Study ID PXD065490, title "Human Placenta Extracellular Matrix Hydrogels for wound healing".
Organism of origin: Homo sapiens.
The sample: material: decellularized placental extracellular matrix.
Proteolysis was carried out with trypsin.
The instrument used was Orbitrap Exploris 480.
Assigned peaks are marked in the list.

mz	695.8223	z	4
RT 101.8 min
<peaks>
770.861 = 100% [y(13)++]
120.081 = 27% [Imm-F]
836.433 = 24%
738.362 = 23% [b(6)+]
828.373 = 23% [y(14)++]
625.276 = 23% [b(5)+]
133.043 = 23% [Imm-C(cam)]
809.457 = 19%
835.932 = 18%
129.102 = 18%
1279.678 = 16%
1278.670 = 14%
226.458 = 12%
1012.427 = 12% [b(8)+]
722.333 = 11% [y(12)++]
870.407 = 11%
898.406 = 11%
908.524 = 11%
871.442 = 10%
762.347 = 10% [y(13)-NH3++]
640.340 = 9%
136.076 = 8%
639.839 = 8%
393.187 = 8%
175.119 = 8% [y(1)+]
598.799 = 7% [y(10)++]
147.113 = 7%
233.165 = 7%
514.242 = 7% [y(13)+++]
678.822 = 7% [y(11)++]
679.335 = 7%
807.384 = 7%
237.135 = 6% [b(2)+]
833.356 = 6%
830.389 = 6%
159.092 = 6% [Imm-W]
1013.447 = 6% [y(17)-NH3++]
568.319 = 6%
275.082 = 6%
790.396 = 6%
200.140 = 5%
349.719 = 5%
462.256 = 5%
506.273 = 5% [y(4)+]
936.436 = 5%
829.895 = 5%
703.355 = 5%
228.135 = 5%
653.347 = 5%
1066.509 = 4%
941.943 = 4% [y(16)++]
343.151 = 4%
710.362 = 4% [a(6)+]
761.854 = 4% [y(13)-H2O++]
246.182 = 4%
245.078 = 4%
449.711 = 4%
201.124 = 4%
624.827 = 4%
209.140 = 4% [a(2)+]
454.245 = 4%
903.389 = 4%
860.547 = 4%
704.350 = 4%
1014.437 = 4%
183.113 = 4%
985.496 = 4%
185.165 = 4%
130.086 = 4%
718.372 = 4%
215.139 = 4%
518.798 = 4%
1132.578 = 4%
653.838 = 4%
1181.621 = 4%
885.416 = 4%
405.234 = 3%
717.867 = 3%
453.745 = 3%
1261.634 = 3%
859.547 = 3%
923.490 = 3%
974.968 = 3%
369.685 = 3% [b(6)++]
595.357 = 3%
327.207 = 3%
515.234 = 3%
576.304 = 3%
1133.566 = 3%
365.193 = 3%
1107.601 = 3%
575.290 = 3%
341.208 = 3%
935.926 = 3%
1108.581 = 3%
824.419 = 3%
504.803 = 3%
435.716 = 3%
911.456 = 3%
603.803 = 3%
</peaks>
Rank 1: HVC[Carbamidomethyl]LDIC[Carbamidomethyl]NIDPSC[Carbamidomethyl]GFGSWRPSFR (prob. 90%)
Mods: carbamidomethylation on C3, carbamidomethylation on C7 and carbamidomethylation on C13
Elemental formula: C120H178N36O35S3
Calculated monoisotopic mass: 2779.2417 Da
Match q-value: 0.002
Source protein: Collagen alpha-3(VI) chain (COL6A3, P12111)
Protein's organism: Homo sapiens
Precursor neutral mass: 2779.260 Da
Specificity: one end was not made by the enzyme